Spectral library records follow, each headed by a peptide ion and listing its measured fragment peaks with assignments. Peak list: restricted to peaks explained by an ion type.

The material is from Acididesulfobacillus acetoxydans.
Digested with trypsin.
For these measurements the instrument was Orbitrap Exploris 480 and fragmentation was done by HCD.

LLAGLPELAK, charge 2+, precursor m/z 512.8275
```
1) 129.10  25 [y(1)-H2O]
2) 147.11  6 [y(1)]
3) 157.13  20 [internal LA-CO]
4) 183.15  3 [internal LP-CO]
5) 185.13  12 [internal LA]
6) 199.18  72 [a(2)]
7) 211.14  3 [internal LP]
8) 227.11  5 [internal PE]
9) 227.18  28 [b(2)]
10) 242.15  5 [internal LAG]
11) 327.24  4 [a(4)]
12) 331.24  7 [y(3)]
13) 340.19  9 [internal LPE]
14) 355.24  4 [b(4)]
15) 411.23  6 [internal PELA]
16) 557.33  41 [y(5)]
17) 727.44  31 [y(7)]
18) 798.48  100 [y(8)]
19) 911.56  10 [y(9)]
```
Estimated confidence: high, 99%

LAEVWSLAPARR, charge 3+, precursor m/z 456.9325
```
1) 102.06  4 [E immonium]
2) 157.13  40 [a(2)]
3) 159.09  18 [W immonium]
4) 175.12  13 [y(1)]
5) 183.11  7 [internal SL-H2O]
6) 185.13  23 [b(2)]
7) 201.09  8 [internal AE]
8) 201.13  8 [internal SL]
9) 250.16  4 [y(4)(2+)]
10) 300.16  5 [internal AEV]
11) 314.17  10 [b(3)]
12) 342.22  6 [y(6)(2+)]
13) 385.74  17 [y(7)(2+)]
14) 470.26  6 [y(8)-NH3(2+)]
15) 478.78  55 [y(8)(2+)]
16) 482.28  8 [y(4)-NH3]
17) 499.31  14 [y(4)]
18) 528.31  39 [y(9)(2+)]
19) 553.32  4 [y(5)-NH3]
20) 570.35  6 [y(5)]
21) 583.83  13 [y(10)-H2O(2+)]
22) 592.83  100 [y(10)(2+)]
23) 619.34  5 [y(11)-H2O(2+)]
24) 628.35  96 [y(11)(2+)]
25) 666.41  7 [y(6)-NH3]
26) 753.44  10 [y(7)-NH3]
27) 770.47  8 [y(7)]
28) 956.55  5 [y(8)]
```
Estimated confidence: high, 99%

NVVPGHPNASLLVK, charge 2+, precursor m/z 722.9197
```
1) 110.07  21 [H immonium]
2) 129.10  23 [y(1)-H2O]
3) 130.09  6 [y(1)-NH3]
4) 147.11  12 [y(1)]
5) 186.12  40 [a(2)]
6) 214.12  90 [b(2)]
7) 228.17  6 [y(2)-H2O]
8) 246.18  9 [y(2)]
9) 292.14  12 [internal PGH]
10) 313.19  27 [b(3)]
11) 489.79  7 [y(9)(2+)]
12) 518.30  6 [y(10)(2+)]
13) 566.83  78 [y(11)(2+)]
14) 604.33  5 [b(6)]
15) 616.36  30 [y(12)(2+)]
16) 841.52  54 [y(8)]
17) 1035.60  9 [y(10)]
18) 1132.65  100 [y(11)]
19) 1199.64  5 [b(12)]
20) 1231.72  8 [y(12)]
21) 1298.71  5 [b(13)]
```
Estimated confidence: high, 99%